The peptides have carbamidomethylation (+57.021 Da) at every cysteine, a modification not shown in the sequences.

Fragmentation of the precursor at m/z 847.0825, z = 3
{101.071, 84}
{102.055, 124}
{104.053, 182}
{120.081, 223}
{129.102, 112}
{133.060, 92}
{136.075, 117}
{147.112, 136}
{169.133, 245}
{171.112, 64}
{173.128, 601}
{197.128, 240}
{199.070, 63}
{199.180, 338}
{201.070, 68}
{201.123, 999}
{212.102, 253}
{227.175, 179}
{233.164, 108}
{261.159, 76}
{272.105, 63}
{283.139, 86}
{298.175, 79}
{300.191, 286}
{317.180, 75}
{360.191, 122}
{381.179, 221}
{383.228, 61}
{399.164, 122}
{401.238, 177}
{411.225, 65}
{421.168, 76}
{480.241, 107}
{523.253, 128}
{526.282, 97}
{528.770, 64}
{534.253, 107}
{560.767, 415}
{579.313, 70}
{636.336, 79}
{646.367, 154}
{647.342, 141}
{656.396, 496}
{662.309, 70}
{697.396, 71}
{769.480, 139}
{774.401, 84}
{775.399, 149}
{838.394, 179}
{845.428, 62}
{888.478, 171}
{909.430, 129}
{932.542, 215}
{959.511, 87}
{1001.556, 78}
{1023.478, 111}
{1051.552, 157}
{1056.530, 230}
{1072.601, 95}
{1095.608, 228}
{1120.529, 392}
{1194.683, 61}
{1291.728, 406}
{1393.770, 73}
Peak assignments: 147.112 -> y1 +K; 381.179 -> y3 +SM[Oxidation]; 480.241 -> y4 +V; 579.313 -> y5 +V; 838.394 -> y8 +GSD; 909.430 -> y9 +A; 1023.478 -> y10 +N; 1120.529 -> y11 +P; 560.767 -> y11(2+); 227.175 -> b2 +LI; 647.342 -> b6; 888.478 -> b9 +IGA; 1001.556 -> b10 +L; 1072.601 -> b11 +A; 129.102 -> y1-H2O; 317.180 -> y3-CH4SO; 774.401 -> y8-CH4SO; 845.428 -> y9-CH4SO; 1056.530 -> y11-CH4SO; 528.770 -> y11-CH4SO(2+); 199.180 -> a2; 283.139 -> internal PNA; 421.168 -> internal SGEF; 102.055 -> imm. E; 104.053 -> imm. M; 120.081 -> imm. F
Best candidate: LISGEFIGALAMSEPNAGSDVVSM[Oxidation]K [99%]
Molecular formula: C109H179N27O38S2; Calculated monoisotopic mass: 2538.2346 Da; Intensity explained: 38%; Source protein: Isovaleryl-CoA dehydrogenase, mitochondrial (Ivd, Q9JHI5); Species: Mus musculus; Observed mass: 2538.226 Da; Order not shown by the fragments: S3-F6, I7-A9, M12-E14, G18-D20, S23-M24

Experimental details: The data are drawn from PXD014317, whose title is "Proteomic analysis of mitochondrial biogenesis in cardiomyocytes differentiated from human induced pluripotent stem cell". Species in the dataset: Homo sapiens and Mus musculus. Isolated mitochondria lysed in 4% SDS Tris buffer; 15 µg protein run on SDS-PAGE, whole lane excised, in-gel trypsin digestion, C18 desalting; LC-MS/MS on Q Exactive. Conditions of this sample: material: heart; time: adult (90 days); extract: mitochondria-enriched protein extract. Digested with trypsin. Acquisition instrument: Q Exactive.